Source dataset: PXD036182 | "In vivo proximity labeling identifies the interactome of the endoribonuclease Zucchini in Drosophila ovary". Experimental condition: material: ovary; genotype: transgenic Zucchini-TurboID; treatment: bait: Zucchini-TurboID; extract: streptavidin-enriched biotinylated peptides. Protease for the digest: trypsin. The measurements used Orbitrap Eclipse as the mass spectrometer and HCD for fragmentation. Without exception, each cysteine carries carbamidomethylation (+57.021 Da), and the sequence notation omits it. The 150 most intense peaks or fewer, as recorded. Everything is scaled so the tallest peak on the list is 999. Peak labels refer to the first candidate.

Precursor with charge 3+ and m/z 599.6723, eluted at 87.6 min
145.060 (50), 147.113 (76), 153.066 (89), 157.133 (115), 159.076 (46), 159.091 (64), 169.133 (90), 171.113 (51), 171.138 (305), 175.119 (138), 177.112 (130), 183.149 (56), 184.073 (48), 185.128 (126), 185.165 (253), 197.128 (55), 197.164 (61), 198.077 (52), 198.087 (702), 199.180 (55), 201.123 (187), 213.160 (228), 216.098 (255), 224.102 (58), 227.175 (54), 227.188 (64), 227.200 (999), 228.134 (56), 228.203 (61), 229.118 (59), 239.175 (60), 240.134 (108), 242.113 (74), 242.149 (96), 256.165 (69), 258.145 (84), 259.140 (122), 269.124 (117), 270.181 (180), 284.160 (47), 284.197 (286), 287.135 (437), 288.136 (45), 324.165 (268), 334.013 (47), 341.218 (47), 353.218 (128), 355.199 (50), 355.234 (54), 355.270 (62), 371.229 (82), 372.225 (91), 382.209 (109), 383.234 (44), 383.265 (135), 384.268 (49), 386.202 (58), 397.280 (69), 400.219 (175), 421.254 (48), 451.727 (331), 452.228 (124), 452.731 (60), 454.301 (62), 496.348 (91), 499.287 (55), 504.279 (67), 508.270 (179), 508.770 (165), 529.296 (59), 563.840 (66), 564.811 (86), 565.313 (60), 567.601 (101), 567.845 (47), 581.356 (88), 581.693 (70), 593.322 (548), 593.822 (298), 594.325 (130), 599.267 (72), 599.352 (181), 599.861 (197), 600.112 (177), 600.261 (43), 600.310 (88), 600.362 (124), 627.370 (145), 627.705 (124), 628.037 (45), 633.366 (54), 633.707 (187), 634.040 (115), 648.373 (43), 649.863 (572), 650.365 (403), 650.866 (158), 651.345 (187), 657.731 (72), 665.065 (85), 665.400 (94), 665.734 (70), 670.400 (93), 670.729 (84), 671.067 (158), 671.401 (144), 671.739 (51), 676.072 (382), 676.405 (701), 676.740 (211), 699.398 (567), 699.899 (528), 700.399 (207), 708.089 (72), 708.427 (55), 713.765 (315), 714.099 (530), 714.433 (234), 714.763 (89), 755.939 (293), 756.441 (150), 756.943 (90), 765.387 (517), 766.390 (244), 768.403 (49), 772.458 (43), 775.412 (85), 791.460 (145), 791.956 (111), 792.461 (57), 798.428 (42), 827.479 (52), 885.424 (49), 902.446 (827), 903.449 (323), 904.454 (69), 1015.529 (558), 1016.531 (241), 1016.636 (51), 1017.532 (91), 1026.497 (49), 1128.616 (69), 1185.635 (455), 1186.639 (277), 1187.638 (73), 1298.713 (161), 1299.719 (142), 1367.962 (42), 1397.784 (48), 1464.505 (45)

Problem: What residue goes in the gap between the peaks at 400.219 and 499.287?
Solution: The gap equals 99.068 and corresponds to valine (V), which has a residue mass of 99.068.

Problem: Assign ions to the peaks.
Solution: 175.119: y1 +R | 504.279: y4 +LSE | 651.345: y5 +F | 765.387: y6 +N | 902.446: y7 +H | 451.727: y7(2+) | 1015.529: y8 +L | 508.270: y8(2+) | 1128.616: y9 +I | 564.811: y9(2+) | 1185.635: y10 +G | 593.322: y10(2+) | 1298.713: y11 +I | 649.863: y11(2+) | 1397.784: y12 +V | 699.398: y12(2+) | 755.939: y13(2+) +I | 791.460: y14(2+) +A | 145.060: b2 +GS | 216.098: b3 +A | 287.135: b4 +A | 400.219: b5 +I | 499.287: b6 +V | 885.424: y7-NH3 | 198.087: b3-H2O | 269.124: b4-H2O | 382.209: b5-H2O | 259.140: a4 | 372.225: a5 | 157.133: int AI-CO | 159.076: int SA | 171.113: int IG | 185.128: int AI | 185.165: int IV-CO | 199.180: int IL-CO | 201.123: int LS | 213.160: int IV | 227.175: int IL | 256.165: int AAI | 270.181: int VIG | 284.197: int AIV | 355.234: int AAIV | 383.265: int IVIG | 397.280: int AIVI | 421.254: int GILH | 288.136: b4 iso1 | 384.268: int IVIG iso1 | 452.228: y7(2+) iso1 | 452.731: y7(2+) iso2 | 508.770: y8(2+) iso1 | 565.313: y9(2+) iso1 | 593.822: y10(2+) iso1 | 594.325: y10(2+) iso2 | 650.365: y11(2+) iso1 | 650.866: y11(2+) iso2 | 699.899: y12(2+) iso1 | 700.399: y12(2+) iso2 | 756.441: y13(2+) iso1 | 756.943: y13(2+) iso2 | 766.390: y6 iso1 | 791.956: y14(2+) iso1 | 792.461: y14(2+) iso2 | 903.449: y7 iso1 | 904.454: y7 iso2 | 1016.531: y8 iso1 | 1017.532: y8 iso2 | 1186.639: y10 iso1 | 1187.638: y10 iso2 | 1299.719: y11 iso1

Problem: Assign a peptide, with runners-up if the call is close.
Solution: GSAAIVIGILHNFLSER (99%)

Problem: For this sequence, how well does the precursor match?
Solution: Against the calculated m/z of 599.6721, the error is +0.3 ppm.

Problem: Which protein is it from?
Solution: C11.1, isoform A (c11.1, Q9W350), residues 1689 to 1705.